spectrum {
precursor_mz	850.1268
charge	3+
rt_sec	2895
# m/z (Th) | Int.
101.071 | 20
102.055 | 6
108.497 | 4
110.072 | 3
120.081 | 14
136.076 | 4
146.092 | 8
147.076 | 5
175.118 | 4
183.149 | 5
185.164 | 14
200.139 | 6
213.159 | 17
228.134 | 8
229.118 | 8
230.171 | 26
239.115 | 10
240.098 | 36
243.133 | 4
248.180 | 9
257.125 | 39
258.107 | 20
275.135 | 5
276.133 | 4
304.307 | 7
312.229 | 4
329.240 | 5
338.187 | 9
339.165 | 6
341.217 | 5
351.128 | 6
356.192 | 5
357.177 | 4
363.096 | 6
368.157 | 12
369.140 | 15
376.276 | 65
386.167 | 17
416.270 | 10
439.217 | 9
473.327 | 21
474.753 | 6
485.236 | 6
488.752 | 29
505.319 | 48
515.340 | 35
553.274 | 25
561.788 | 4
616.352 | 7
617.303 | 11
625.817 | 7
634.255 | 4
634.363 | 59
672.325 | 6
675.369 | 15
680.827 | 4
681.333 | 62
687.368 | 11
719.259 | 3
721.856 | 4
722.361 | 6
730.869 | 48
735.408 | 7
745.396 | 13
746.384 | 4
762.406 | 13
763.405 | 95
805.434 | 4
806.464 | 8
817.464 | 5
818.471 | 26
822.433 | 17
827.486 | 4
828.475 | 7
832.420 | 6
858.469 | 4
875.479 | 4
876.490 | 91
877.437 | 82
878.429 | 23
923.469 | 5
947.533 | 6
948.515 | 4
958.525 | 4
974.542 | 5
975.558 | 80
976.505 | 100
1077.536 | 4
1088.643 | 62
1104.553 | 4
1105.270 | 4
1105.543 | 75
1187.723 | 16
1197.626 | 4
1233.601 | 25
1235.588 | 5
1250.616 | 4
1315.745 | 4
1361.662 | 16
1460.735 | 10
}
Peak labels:
376.276 y1
505.319 y2
634.363 y3
763.405 y4
876.490 y5
975.558 y6
1088.643 y7
1187.723 y8
416.270 b2
515.340 b3
675.369 b4
762.406 b5
877.437 b6
976.505 b7
1105.543 b8
1233.601 b9
1361.662 b10
1460.735 b11
616.352 y3-H2O
745.396 y4-H2O
746.384 y4-NH3
958.525 y6-NH3
185.164 int. VI-CO
200.139 int. QV-CO
213.159 int. VI
228.134 int. QV
229.118 int. VE
243.133 int. IE
257.125 int. QQ
312.229 int. VIV
339.165 int. VEQ-H2O
341.217 int. QVI
356.192 int. QQV
357.177 int. VEQ
363.096 int. C[+57.0215]SD
368.157 int. EQQ-H2O
386.167 int. EQQ
485.236 int. VEQQ
101.071 immonium Q
102.055 immonium E
230.171 whole tag
Match: [+229.1629]-SVVC[+57.0215]SDVEQQVIVIEEEK[+229.1629]
How sure: very high, 98%
Modifications: a TMT 6/10/11-plex tag on the N-terminus, carbamidomethylation on C4 and a TMT 6/10/11-plex tag on K18 | Formula: C104[13C]8H188N24[15N]2O38S | Bond coverage: 16 of 17 | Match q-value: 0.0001 | Source protein: Probable ATP-dependent RNA helicase DDX46 (Ddx46, Q62780) | Location: 587-604 | Measured neutral mass: 2547.359 Da | Order taken from the database: S1-V2

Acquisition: The sample was prepared from Rattus norvegicus. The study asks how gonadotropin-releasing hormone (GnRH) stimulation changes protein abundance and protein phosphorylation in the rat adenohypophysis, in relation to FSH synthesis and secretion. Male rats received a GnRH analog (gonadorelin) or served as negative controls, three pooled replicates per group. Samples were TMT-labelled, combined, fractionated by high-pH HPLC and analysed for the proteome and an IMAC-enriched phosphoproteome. Experimental condition: material: adenohypophysis; multiplexed conditions: negative control and GnRH (gonadorelin) treated. Proteolytic enzyme: trypsin. Instrument: Q Exactive HF (fragmentation by HCD).